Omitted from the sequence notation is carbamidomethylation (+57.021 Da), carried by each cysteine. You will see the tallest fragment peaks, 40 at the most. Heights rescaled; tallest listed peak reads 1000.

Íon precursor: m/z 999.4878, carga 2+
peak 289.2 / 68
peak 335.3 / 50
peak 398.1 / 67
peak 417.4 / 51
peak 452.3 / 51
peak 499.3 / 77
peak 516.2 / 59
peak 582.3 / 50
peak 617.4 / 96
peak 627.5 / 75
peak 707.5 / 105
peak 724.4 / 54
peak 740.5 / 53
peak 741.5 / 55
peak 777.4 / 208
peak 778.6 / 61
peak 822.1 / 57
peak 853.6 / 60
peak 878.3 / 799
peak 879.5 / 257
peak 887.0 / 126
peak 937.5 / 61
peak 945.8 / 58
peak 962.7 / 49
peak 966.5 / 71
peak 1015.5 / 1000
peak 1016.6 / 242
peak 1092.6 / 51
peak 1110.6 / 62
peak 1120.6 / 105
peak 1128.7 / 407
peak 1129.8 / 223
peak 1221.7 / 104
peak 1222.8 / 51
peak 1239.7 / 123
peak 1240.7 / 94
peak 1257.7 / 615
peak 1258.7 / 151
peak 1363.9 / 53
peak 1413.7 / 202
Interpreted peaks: 289.2 (y3), 417.4 (y4), 452.3 (b4-H2O), 516.2 (y5), 617.4 (y6), 707.5 (y13++), 724.4 (b7-NH3), 741.5 (b7), 777.4 (y7), 778.6 (y7 M+1), 822.1 (y15++), 853.6 (b8-NH3), 878.3 (y8), 879.5 (y8 M+1), 966.5 (b9-NH3), 1015.5 (y9), 1016.6 (y9 M+1), 1092.6 (a10), 1110.6 (y10-H2O), 1120.6 (b10), 1128.7 (y10), 1129.8 (y10 M+1), 1221.7 (b11), 1222.8 (b11 M+1), 1239.7 (y11-H2O), 1240.7 (y11-H2O M+1), 1257.7 (y11), 1258.7 (y11 M+1), 1413.7 (y13)
Likeliest peptide: LIENDGVEIHTCTVQGGR, very strong
PTMs: only the fixed ones
Theoretical neutral mass: 1996.9636 Da
Precursor mass error: -1.3 ppm
Backbone bonds with an ion: 11 of 17
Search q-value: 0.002
Protein match: Defensin beta 136 (DEFB136, A0A8D0J6N0)
Protein's organism: Sus scrofa
Neutral mass: 1996.961 Da
Peptide ends: one end was not made by the enzyme
Residues the ladder does not order: L1-E3, N4-D5, G6-V7, G16-R18

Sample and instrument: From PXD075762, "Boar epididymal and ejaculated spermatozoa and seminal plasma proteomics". Taxonomy: Sus scrofa domesticus. The study characterises the proteomes of boar epididymal spermatozoa, ejaculated spermatozoa and seminal plasma to identify seminal plasma proteins bound to ejaculated sperm. Pooled samples from several boars were separated by SDS-PAGE into 20 gel bands each, and each band was analysed by nanoLC-MS/MS, in technical triplicate for the sperm samples. Sample conditions: strain: Pietrain; material: epididymal spermatozoa; health: mature fertile; fraction: gel band 19; extract: SDS extraction, SDS-PAGE in-gel tryptic digest. The protease here was trypsin. Setup: LTQ Orbitrap Velos, CID. Fragment masses are of low resolution, good to about 0.5 m/z.